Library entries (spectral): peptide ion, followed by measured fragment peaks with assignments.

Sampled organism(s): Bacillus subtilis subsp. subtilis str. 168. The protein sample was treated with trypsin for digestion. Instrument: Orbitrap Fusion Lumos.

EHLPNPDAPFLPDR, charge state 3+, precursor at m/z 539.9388
120.081/9 imm F, 129.102/6, 136.076/5, 147.113/4, 148.890/4, 153.725/4
157.133/8, 161.188/4, 175.119/5 y(1), 178.276/10, 178.281/100, 201.123/4
212.103/4 int(PN), 213.087/10 int(PD), 215.139/5, 217.134/7 int(PF-CO), 220.782/5, 235.927/4
245.129/8 int(PF), 301.059/5, 304.714/4, 313.541/4, 344.674/5 b(6)²⁺, 372.706/56 y(6)²⁺
380.193/13 b(3), 387.199/20 y(3), 402.188/7 b(7)²⁺, 408.224/5 y(7)²⁺, 437.707/17 b(8)²⁺, 480.451/5
481.216/5, 482.882/4, 486.231/8 b(9)²⁺, 498.634/5, 500.283/7 y(4), 506.102/6
518.082/5, 523.778/5, 526.476/5, 533.935/7 precursor-H2O³⁺, 534.602/6, 534.872/4
556.944/4, 570.622/6, 571.472/5, 591.289/17 b(5), 607.303/5 b(11)-H2O²⁺, 621.070/6
647.351/12 y(5), 647.659/5, 652.987/5, 659.344/6, 740.372/6, 744.404/31 y(6)
762.894/6, 803.368/8 b(7), 815.445/7 y(7), 816.444/9, 846.704/5, 855.430/5
874.406/17 b(8), 1078.523/6, 1260.175/5, 1400.509/5
Reliability: confident, 98%

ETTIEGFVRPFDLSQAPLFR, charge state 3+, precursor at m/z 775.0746
178.278/72, 178.283/100, 200.103/7, 296.125/7, 307.656/6, 314.135/10 b(3)-H2O
381.214/7, 399.224/14, 427.219/17 b(4)-H2O, 445.230/7 b(4), 485.638/6, 494.196/7
501.363/7, 532.324/16 y(4), 544.240/7, 574.270/8 b(5), 603.362/10 y(5), 669.854/8
716.730/7, 723.895/18 y(12)²⁺, 731.418/7 y(6), 741.484/6, 761.859/6, 765.696/16
766.363/9, 769.064/10 precursor-H2O³⁺, 769.412/8, 769.719/6, 773.428/12 y(13)²⁺, 804.471/11
831.755/6, 847.466/10, 861.959/9, 862.964/12, 875.475/74 y(15)²⁺, 886.448/9
887.440/8 b(16)-H2O²⁺, 896.483/9, 907.036/15, 931.539/7 y(8), 931.991/8, 939.996/94 y(16)²⁺
942.557/12, 945.478/10, 963.769/14, 996.539/29 y(17)²⁺, 1007.078/7, 1010.894/8
1011.537/10, 1019.527/8, 1023.516/6, 1047.062/26 y(18)²⁺, 1064.099/42, 1070.563/7
1148.041/14, 1160.654/7, 1290.680/8 y(11), 1336.616/11, 1361.872/7, 1431.087/6
1435.678/9, 1452.986/7, 1481.196/7, 1875.633/7
Reliability: confident, 99%